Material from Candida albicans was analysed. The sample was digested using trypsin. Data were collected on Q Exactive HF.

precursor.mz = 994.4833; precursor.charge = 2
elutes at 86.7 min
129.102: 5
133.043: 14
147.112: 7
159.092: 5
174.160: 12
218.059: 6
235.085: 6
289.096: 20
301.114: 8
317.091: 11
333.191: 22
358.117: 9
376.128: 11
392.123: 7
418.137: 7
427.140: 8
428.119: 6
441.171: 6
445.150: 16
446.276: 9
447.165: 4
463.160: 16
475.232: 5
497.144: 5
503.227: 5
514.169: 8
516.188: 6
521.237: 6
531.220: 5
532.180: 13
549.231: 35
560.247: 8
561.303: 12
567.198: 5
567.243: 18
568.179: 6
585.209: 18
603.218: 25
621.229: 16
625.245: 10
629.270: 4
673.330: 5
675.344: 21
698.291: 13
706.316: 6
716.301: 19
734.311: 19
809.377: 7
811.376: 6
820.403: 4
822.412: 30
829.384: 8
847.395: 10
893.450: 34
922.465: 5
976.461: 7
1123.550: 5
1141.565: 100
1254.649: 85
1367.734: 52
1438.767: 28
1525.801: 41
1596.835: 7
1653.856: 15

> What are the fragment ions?
y1 147.112; y2 333.191; y3 446.276; y4 561.303; y5 675.344; y6 822.412; y7 893.450; y9 1141.565; y10 1254.649; y11 1367.734; y12 1438.767; y13 1525.801; y14 1596.835; y15 1653.856; b4 392.123; b5 463.160; b7 621.229; b8 734.311; b9 847.395; y1-H2O 129.102; y9-H2O 1123.550; b3-H2O 317.091; b5-H2O 445.150; b6-H2O 532.180; b7-H2O 603.218; b8-H2O 716.301; b9-H2O 829.384; b10-H2O 976.461; a8 706.316; internal C(+57.02)G 218.059; internal C(+57.02)GA 289.096; internal SC(+57.02)GA 376.128; imm C(cam) 133.043; imm W 159.092

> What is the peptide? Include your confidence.
SSC(+57.02)GASAILFTAFNDLWK
Chance of being right: 99%
Close rivals: none found

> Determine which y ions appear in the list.
y1, y2, y3, y4, y5, y6, y7, y9, y10, y11, y12, y13, y14 and y15.

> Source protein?
Cell surface mannoprotein MP65 (MP65, Q59XX2), residues 345 to 362.

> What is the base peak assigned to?
The annotation at m/z 1141.565 is y9, which stands for the last 9 residues (FTAFNDLWK), charge 1+.